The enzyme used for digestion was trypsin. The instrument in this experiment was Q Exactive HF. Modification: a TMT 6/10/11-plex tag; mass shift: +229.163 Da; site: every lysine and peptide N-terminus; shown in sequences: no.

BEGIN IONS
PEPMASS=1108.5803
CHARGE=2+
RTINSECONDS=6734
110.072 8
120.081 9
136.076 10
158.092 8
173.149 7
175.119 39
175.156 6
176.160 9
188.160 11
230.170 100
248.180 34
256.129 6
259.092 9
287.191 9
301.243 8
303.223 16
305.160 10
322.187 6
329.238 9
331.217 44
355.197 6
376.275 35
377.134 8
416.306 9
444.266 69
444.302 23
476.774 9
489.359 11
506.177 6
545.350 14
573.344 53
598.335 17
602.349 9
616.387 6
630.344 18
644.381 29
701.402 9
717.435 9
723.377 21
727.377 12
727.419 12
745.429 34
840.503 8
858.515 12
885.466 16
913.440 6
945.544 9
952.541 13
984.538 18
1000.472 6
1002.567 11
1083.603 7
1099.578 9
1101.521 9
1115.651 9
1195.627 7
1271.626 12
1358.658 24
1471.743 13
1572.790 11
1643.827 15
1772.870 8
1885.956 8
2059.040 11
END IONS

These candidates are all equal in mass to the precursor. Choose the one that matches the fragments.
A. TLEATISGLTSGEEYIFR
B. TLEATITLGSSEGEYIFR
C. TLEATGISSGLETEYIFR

Result: A, TLEATISGLTSGEEYIFR. The number of matched b and y ions is 23 for A, 18 for B and 15 for C.

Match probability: 0.99
Interpreted peaks: y1 175.12, y2 322.19, y4 598.34, y5 727.38, y7 913.44, y8 1000.47, y9 1101.52, y11 1271.63, y12 1358.66, y13 1471.74, y14 1572.79, y15 1643.83, y16 1772.87, y17 1885.96, b1 331.22, b2 444.30, b3 573.34, b4 644.38, b5 745.43, b6 858.52, b7 945.54, b8 1002.57, b9 1115.65, y1-NH3 158.09, y2-NH3 305.16, b5-H2O 727.42, b6-H2O 840.50, a1 303.22, a2 416.31, a3 545.35, a4 616.39, a5 717.44, prec-H2O²⁺ 1099.58, internal-EE 259.09, imm. F 120.08, imm. Y 136.08, cleaved tag 230.17